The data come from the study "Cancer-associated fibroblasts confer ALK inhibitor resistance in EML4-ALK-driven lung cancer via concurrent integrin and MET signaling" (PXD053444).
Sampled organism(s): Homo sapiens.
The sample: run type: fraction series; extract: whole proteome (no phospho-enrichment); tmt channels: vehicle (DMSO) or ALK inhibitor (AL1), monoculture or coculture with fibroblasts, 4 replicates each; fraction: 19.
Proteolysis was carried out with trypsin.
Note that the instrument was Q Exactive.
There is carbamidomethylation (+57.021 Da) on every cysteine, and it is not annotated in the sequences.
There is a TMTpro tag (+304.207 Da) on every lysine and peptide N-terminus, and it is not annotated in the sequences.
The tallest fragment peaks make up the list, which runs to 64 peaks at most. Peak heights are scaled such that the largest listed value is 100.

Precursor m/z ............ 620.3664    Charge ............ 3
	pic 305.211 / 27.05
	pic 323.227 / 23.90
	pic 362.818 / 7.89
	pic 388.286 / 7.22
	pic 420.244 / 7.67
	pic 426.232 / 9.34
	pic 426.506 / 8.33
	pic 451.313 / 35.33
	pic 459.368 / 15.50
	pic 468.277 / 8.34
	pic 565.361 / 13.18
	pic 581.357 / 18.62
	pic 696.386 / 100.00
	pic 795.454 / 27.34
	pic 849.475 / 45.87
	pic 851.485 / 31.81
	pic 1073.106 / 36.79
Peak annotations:
| m/z | ion |
|---|---|
| 451.313 | y1 |
| 565.361 | y2 |
| 468.277 | b1 |
| 581.357 | b2 |
| 696.386 | b3 |
| 795.454 | b4 |
| 305.211 | tag ion |
Sequences that fit:
1) YLDVIRETNK	99%
Calculated mass: 1858.0809 Da | Mass error: -1.9 ppm | Cleavages seen: 6 of 9 | Organism: Homo sapiens | Precursor neutral mass: 1858.077 Da | Order taken from the database: I5-T8